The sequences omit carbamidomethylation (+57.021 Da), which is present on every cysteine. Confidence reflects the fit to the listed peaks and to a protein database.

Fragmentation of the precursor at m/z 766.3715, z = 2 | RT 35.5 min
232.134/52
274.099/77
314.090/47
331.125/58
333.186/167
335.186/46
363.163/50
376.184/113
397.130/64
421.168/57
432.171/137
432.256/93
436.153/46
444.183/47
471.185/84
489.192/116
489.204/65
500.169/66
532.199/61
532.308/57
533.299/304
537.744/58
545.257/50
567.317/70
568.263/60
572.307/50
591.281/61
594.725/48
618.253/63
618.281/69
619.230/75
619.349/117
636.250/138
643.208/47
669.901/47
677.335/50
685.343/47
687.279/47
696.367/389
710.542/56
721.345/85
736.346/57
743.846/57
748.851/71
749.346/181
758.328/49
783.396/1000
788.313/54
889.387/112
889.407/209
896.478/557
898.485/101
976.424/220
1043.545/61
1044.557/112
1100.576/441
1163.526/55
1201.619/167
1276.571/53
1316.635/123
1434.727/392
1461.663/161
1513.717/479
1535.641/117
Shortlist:
1. SQDTGFLSYTVTGR	99%
PTMs: none
Formula: C66H102N18O24
Theoretical neutral mass: 1530.7314 Da
Precursor error: -2.0 ppm
Matched intensity: 52%
Backbone bonds with an ion: 10 of 13
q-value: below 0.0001
Protein: TonB dependent receptor (CCNA_02743, A0A0H3C9W4)
Residues: 511-524
Termini: one end was not made by the enzyme
What each peak is: 333.186 [y3]; 432.256 [y4]; 533.299 [y5]; 696.367 [y6]; 783.396 [y7]; 896.478 [y8]; 1043.545 [y9]; 1100.576 [y10]; 1201.619 [y11]; 1316.635 [y12]; 331.125 [b3]; 432.171 [b4]; 489.192 [b5]; 636.250 [b6]; 749.346 [b7]; 471.185 [b5-18]; 618.253 [b6-18]; 619.230 [b6-17]; 721.345 [a7]; 421.168 [internal DTGF]

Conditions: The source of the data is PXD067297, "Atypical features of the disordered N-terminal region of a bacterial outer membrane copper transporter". Sample organism: Caulobacter vibrioides NA1000. Recorded for this sample: strain: NA1000; medium: PYE. The peptides come from proteins digested with trypsin. Mass spectrometer used: timsTOF Pro.